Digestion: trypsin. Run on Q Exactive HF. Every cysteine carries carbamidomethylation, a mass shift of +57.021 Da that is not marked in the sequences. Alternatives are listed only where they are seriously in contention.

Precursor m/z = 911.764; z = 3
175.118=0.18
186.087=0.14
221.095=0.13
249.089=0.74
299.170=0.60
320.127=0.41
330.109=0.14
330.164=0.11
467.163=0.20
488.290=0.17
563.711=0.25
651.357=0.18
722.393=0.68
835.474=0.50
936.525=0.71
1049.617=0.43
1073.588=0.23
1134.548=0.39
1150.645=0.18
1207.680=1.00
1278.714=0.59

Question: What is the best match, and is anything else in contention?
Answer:
#1 M[Oxidation]TAM[Oxidation]SNASDNASELAGTLTLAYNKAR - 99%

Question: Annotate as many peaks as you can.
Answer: 175.118 y1; 488.290 y4; 651.357 y5; 722.393 y6; 835.474 y7; 936.525 y8; 1049.617 y9; 1150.645 y10; 1207.680 y11; 1278.714 y12; 249.089 b2; 320.127 b3; 467.163 b4; 221.095 a2; 186.087 NA internal; 330.164 SEL internal

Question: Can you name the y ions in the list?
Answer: y1, y4, y5, y6, y7, y8, y9, y10, y11 and y12.